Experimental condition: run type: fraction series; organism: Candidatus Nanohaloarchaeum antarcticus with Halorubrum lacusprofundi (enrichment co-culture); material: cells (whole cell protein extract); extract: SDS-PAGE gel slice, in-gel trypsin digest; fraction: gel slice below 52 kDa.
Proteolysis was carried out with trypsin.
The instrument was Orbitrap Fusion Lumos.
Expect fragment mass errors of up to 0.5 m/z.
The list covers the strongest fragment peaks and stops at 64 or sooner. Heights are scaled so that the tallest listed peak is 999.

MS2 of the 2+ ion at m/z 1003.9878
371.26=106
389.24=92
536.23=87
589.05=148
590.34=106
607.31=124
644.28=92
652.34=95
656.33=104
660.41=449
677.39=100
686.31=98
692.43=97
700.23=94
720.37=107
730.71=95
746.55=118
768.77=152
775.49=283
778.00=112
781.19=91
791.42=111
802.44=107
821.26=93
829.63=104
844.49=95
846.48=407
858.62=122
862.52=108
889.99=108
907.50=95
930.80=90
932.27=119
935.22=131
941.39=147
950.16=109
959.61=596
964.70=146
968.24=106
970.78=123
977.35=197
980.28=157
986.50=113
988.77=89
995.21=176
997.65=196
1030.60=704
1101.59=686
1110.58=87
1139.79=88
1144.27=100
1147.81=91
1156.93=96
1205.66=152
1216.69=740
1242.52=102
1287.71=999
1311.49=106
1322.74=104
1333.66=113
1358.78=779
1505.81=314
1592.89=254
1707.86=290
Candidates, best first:
* DAIDSFAADAALADAEATIR [0.99]
Cleavages seen: 13 of 19 | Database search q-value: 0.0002 | Neutral mass: 2005.961 Da | Residues the ladder does not order: D1-I3, A15-A17, T18-R20
Fragment matches: y3 389.24 | y6 660.41 | y7 775.49 | y8 846.48 | y9 959.61 | y10 1030.60 | y11 1101.59 | y12 1216.69 | y13 1287.71 | y13++ 644.28 | y14 1358.78 | y15 1505.81 | y16 1592.89 | y17 1707.86 | b7 720.37 | b8 791.42 | b10 977.35 | y3-H2O 371.26 | a7 692.43 | parent-H2O++ 995.21